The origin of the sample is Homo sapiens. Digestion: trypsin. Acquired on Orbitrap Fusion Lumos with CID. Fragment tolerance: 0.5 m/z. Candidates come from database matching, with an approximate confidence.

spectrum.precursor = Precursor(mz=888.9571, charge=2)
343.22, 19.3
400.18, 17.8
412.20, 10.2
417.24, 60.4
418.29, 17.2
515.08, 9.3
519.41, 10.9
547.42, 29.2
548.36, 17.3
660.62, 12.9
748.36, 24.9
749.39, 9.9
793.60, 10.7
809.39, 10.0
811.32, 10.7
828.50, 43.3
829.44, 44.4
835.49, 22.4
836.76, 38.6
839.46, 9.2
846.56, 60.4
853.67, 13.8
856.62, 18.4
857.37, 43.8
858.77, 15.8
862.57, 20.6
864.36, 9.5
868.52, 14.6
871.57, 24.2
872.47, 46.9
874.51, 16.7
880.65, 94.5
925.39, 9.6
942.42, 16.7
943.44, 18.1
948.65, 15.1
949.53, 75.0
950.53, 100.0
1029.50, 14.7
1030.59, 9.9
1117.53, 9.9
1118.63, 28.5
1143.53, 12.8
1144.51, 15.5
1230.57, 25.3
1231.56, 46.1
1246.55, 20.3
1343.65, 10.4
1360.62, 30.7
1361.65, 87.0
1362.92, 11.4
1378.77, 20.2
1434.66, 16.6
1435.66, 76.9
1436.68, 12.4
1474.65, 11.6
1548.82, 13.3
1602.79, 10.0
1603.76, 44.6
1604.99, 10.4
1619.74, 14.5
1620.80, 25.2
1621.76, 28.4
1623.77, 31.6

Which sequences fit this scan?
(+229.16)-LGFSNSNPAQDLER
Reliability: 0.99
Other candidates: none found

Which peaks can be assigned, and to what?
343.22 b1, 400.18 b2 or y3-NH3, 417.24 y3, 418.29 y3 13C, 519.41 a3, 547.42 b3, 748.36 b5, 749.39 b5 13C, 828.50 y7, 835.49 b6, 942.42 y8, 949.53 b7, 1029.50 y9, 1030.59 y9 13C, 1117.53 b9, 1143.53 y10, 1230.57 y11, 1343.65 b11-NH3, 1360.62 b11, 1434.66 y13, 1602.79 b13

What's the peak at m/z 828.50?
m/z 828.50 corresponds to y7, i.e. the last 7 residues (PAQDLER), charge 1+.